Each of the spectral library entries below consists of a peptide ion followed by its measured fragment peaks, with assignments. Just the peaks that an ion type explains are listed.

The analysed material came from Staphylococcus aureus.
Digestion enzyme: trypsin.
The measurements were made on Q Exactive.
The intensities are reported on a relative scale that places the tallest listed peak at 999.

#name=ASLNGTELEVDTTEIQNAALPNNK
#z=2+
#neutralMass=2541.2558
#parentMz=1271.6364
Mass;Int.;assignment
254.149;32;b3-H2O
261.155;62;y2
326.145;54;internal-PNN
358.171;40;y3-NH3
375.199;43;y3
443.226;21;b5
454.241;47;y4-H2O
472.251;999;y4
526.260;33;b6-H2O
585.333;210;y5
655.302;63;b7-H2O
656.369;123;y6
673.312;33;b7
727.406;44;y7
768.389;70;b8-H2O
786.391;35;b8
841.451;85;y8
897.429;37;b9-H2O
915.442;36;b9
969.509;127;y9
996.495;39;b10-H2O
1014.510;48;b10
1082.591;71;y10
1211.637;94;y11
1312.683;47;y12
1413.723;63;y13
1528.762;194;y14
1627.834;81;y15
1756.866;70;y16
1869.946;42;y17
2053.982;38;b20-NH3
Posterior probability: 0.99

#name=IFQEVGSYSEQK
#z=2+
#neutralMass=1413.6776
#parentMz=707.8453
Mass;Int.;assignment
120.081;244;F immonium
129.102;29;y1-H2O
230.113;42;internal-QE-CO
233.164;365;a2
240.098;50;internal-QE-H2O
251.101;34;internal-SY
257.160;39;y2-H2O
258.108;168;internal-QE
258.144;84;y2-NH3
261.159;166;b2
275.171;126;y2
276.133;155;internal-FQ
357.176;87;internal-QEV
386.202;76;y3-H2O
389.218;143;b3
390.678;31;y7-H2O^2
405.176;150;internal-FQE
473.237;38;y4-H2O
490.265;57;a4
491.244;215;y4
504.243;53;internal-FQEV
518.259;135;b4
642.784;39;y11-NH3^2
654.307;124;y5
741.340;139;y6
780.352;51;y7-H2O
798.361;999;y7
897.429;484;y8
1008.456;112;y9-H2O
1026.472;561;y9
1136.525;66;y10-H2O
1137.504;336;y10-NH3
1154.525;226;y10
Posterior probability: 0.99

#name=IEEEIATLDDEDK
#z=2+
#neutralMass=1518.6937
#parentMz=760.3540
Mass;Int.;assignment
147.112;21;y1
215.138;277;a2
231.097;25;internal-EE-CO
241.081;87;internal-EE-H2O
243.133;361;b2
259.092;177;internal-EE
262.139;62;y2
344.180;22;a3
354.165;59;b3-H2O
370.123;60;internal-EEE-H2O
372.176;189;b3
388.134;138;internal-EEE
391.181;70;y3
401.202;16;internal-ATLD
443.212;24;internal-EEIA
445.194;22;y8-NH3^2
473.222;31;a4
475.130;17;internal-DDED
483.207;44;b4-H2O
501.217;254;b4
506.208;161;y4
586.305;50;a5
614.302;31;b5
621.234;257;y5
716.309;21;y6-H2O
734.317;260;y6
768.375;15;b7-H2O
817.351;53;y7-H2O
835.365;540;y7
888.391;88;y8-H2O
906.402;999;y8
1001.476;37;y9-H2O
1019.485;410;y9
1130.518;59;y10-H2O
1148.529;238;y10
1259.561;123;y11-H2O
1277.571;448;y11
1388.598;51;y12-H2O
1406.608;79;y12
Posterior probability: 0.99

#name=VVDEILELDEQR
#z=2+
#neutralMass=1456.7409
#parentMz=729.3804
Mass;Int.;assignment
171.149;390;a2
175.119;80;y1
199.144;189;b2
215.102;46;internal-VD
215.139;40;internal-EI-CO
243.134;50;internal-EI
245.076;240;internal-DE
286.151;39;y2-NH3
303.177;217;y2
314.170;197;b3
340.150;26;internal-DEI-H2O
344.145;146;internal-VDE
356.219;25;internal-EIL
358.161;173;internal-DEI
414.210;45;y3-H2O
415.218;91;a4
432.220;186;y3
443.214;307;b4
457.229;180;internal-VDEI
471.245;69;internal-DEIL
528.304;65;a5
547.247;151;y4
556.298;74;b5
660.330;383;y5
771.360;50;y6-H2O
789.373;614;y6
884.452;31;y7-H2O
902.457;999;y7
1015.540;286;y8
1144.585;118;y9
1259.608;483;y10
Posterior probability: 0.99

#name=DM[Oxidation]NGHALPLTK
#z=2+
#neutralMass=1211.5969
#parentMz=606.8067
Mass;Int.;assignment
129.102;188;y1-H2O
130.086;133;y1-NH3
147.113;181;y1
195.087;84;internal-GH
230.150;174;y2-H2O
248.160;497;y2
263.068;174;b2
361.242;136;y3
458.296;999;y4
475.775;135;y9^2
543.197;184;a5
571.192;274;b5
571.382;174;y5
578.229;258;b6-CH4SO
598.290;179;precursor-NH3^2
642.227;535;b6
642.416;477;y6
691.315;539;b7-CH4SO
727.316;271;a7
738.287;153;b7-NH3
755.312;754;b7
779.475;264;y7
836.494;157;y8
950.543;178;y9
965.449;376;b9
Posterior probability: 0.99